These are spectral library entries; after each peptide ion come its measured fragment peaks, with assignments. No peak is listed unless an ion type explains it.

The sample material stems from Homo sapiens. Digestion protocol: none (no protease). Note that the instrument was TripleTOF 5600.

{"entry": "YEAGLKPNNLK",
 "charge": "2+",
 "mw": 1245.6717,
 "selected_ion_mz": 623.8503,
 "msms": [[129.101, 40, "y1-H2O"], [136.075, 97, "Y immonium"], [147.111, 13, "y1"], [212.103, 20, "PN internal"], [265.116, 97, "a2"], [293.114, 62, "b2"], [326.146, 44, "PNN internal"], [421.177, 12, "b4"], [477.792, 50, "y9²⁺"], [542.307, 12, "y10²⁺"], [568.324, 23, "y5-NH3"], [585.334, 100, "y5"], [713.425, 30, "y6"], [826.525, 10, "y7"], [883.538, 11, "y8"], [954.582, 45, "y9"], [987.510, 12, "b9"], [1083.586, 13, "y10"]]}
Posterior probability: 99%

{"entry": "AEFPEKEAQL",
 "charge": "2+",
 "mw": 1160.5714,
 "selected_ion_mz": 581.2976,
 "msms": [[120.080, 82, "F immonium"], [173.092, 19, "a2"], [201.086, 41, "b2"], [399.210, 22, "y7-NH3²⁺"], [407.726, 24, "y7²⁺"], [481.256, 37, "y8²⁺"], [588.340, 22, "y5"], [683.347, 34, "PEKEAQ internal"], [702.339, 25, "b6"], [797.402, 23, "y7-NH3"], [814.429, 100, "y7"], [902.418, 30, "b8"], [961.537, 20, "y8"], [1030.492, 26, "b9"]]}
Posterior probability: 99%

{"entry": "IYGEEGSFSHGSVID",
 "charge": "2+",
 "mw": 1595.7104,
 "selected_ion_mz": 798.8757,
 "msms": [[136.076, 99, "Y immonium"], [247.121, 42, "y2"], [249.158, 79, "a2"], [277.148, 48, "b2"], [334.175, 49, "b3"], [350.137, 46, "YGE internal"], [714.343, 35, "y7"], [1005.482, 72, "y10"], [1134.527, 58, "y11"], [1251.561, 38, "b12"], [1302.594, 64, "y13-H2O"], [1320.570, 100, "y13"], [1332.628, 46, "b13-H2O"], [1350.593, 38, "b13"]]}
Posterior probability: 99%